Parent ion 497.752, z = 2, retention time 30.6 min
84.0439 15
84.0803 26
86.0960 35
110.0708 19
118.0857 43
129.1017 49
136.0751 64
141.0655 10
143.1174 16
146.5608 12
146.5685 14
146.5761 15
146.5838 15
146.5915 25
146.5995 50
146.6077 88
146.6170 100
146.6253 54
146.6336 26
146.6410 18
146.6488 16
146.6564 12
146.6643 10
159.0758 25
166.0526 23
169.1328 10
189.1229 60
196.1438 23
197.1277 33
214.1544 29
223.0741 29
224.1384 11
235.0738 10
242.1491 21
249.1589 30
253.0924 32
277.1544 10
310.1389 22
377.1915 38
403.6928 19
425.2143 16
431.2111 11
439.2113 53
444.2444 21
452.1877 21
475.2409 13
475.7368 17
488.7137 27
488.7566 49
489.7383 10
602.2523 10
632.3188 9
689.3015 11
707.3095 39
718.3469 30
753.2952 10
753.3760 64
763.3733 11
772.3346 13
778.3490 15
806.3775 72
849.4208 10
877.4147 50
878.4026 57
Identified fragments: y1 = 118.0857 | y2 = 189.1229 | b4 = 452.1877 | b7 = 707.3095 | b8 = 806.3775 | b8++ = 403.6928 | b9 = 877.4147 | b9++ = 439.2113 | b7-H2O = 689.3015 | a9 = 849.4208 | internal AVA = 242.1491 | Q-NH3 immonium = 84.0439 | H immonium = 110.0708
Proposed sequence: AQHDPSAVAV (highly likely)
PTMs: none
Formula: C42H67N13O15
Theoretical neutral mass: 993.4880 Da
Cleavages seen: 4 of 9
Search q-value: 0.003
Protein: Nuclear pore complex protein Nup160 (NUP160, Q12769)
Position in protein: 1197-1206
Residues whose order the peaks leave open: A1-D4, P5-A7

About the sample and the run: Organism: Homo sapiens. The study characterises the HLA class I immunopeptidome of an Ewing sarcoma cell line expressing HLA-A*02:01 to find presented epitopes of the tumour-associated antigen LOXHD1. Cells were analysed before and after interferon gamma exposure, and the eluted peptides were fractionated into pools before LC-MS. Recorded for this sample: run type: fraction series; strain: SK-N-MC expressing HLA-A*02:01; material: cells; health: Ewing sarcoma; treatment: interferon gamma; dose: 100 IU/mL; time: 24 h; extract: HLA class I peptides (bb7.2 immunoprecipitation); fraction: 10. A protease was not used on the sample before the peptides were measured. Acquisition details: instrument Orbitrap Fusion, fragmentation HCD.